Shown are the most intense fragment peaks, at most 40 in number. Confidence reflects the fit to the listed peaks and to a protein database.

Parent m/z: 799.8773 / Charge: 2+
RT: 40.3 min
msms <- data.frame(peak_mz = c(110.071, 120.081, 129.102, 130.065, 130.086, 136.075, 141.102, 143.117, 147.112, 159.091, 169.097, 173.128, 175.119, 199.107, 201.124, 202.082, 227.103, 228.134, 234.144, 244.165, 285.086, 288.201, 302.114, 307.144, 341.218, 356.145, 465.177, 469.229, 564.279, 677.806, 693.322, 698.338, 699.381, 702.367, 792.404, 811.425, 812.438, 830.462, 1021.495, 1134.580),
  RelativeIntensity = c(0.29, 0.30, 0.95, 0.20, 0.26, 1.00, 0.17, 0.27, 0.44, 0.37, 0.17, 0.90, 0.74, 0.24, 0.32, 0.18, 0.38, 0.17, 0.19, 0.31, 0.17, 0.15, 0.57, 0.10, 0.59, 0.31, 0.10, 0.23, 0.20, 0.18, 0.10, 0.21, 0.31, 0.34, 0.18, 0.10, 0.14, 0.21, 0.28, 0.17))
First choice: WDYLTQVEKEC[+57.0215]K (confident, 99%)
Mods: carbamidomethylation on C11; Elemental formula: C71H107N17O23S; Precursor mass error: -2.9 ppm; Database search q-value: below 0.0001; Precursor neutral mass: 1597.740 Da; Order taken from the database: W1-D2, T5-V7, K9-E10
Fragment ions: 129.102 -> y1-H2O; 130.086 -> y1-NH3; 136.075 -> immonium Y; 147.112 -> y1; 159.091 -> immonium W; 302.114 -> b2; 307.144 -> y2; 465.177 -> b3; 564.279 -> y4; 693.322 -> y5; 1021.495 -> y8; 1134.580 -> y9

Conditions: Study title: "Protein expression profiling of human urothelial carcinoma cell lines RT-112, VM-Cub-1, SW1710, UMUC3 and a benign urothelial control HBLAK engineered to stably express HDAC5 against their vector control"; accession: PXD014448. The sample material stems from Homo sapiens. Sample details: strain: SW1710; material: cultured cells; genotype: HDAC5 overexpression (lentiviral); health: urothelial carcinoma; medium: DMEM GlutaMAX with 10% fetal calf serum. Protease for the digest: trypsin. Setup: Q Exactive, HCD.